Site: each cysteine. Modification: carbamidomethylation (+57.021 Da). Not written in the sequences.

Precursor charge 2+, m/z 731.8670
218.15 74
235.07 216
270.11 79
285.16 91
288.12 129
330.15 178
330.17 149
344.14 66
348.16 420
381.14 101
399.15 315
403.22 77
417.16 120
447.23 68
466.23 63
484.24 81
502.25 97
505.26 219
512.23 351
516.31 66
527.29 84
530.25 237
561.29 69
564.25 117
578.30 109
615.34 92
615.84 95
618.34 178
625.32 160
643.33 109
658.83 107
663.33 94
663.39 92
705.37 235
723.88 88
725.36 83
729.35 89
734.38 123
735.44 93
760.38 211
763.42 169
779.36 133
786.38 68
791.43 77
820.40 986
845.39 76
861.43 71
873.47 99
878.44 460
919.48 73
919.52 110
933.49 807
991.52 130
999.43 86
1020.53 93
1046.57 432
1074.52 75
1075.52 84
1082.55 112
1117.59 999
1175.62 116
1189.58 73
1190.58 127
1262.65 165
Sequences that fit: {"EASELIDSIGSDVK": 0.99}
Chemical formula: C61H103N15O26
Theoretical neutral mass: 1461.7199 Da
Precursor mass error: -0.3 ppm
Precursor neutral mass: 1461.719 Da
Order not fixed by the main ion series: E1-A2, G10-K14
Identified fragments: 270.11: b3-H2O, 288.12: b3, 330.17: int SEL, 399.15: b4-H2O, 417.16: b4, 502.25: a5, 505.26: y5, 512.23: b5-H2O, 530.25: b5, 618.34: y6, 625.32: b6-H2O, 643.33: b6, 658.83: y13-NH3(2+), 705.37: y7, 820.40: y8, 845.39: b8, 933.49: y9, 1046.57: y10, 1175.62: y11, 1262.65: y12

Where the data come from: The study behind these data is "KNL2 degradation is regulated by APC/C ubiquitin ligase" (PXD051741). Organism of origin: Arabidopsis thaliana. Enzyme: trypsin. Mass spectrometer: maXis.